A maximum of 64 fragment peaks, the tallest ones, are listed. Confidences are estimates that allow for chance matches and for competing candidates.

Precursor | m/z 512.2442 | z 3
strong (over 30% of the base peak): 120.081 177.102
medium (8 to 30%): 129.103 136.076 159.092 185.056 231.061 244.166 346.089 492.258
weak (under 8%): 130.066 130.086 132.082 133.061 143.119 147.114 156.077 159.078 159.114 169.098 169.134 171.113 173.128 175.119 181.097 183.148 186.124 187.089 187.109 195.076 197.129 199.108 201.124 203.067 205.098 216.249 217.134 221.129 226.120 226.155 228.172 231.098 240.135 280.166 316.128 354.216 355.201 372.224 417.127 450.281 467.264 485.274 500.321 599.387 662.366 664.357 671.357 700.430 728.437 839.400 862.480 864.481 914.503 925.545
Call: GFDDDAWEVKQPK (almost certain, 99%)
PTMs: none
Molecular formula: C69H99N17O23
Precursor mass error: +0.5 ppm
Cleavages seen: 8 of 12
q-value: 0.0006
Residues whose order the peaks leave open: G1-F2, D3-A6
Explained peaks:
ion	m/z
immonium F	120.081
y1-H2O	129.103
y1-NH3	130.086
y1	147.114
immonium W	159.092
a2	177.102
b2-H2O	187.089
int(DD-CO)	203.067
b2	205.098
int(QP)	226.120
y2-H2O	226.155
int(VK)	228.172
int(DD)	231.061
y2	244.166
int(WE)	316.128
int(DDD)	346.089
y3-H2O	354.216
y3-NH3	355.201
y3	372.224
int(DDDA)	417.127
int(EVKQ)	485.274
y4	500.321
y5	599.387
y6	728.437
y7	914.503

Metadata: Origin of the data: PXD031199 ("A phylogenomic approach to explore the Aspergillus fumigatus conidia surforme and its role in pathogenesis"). The digest was prepared with trypsin. Mass spectrometer: Q Exactive HF.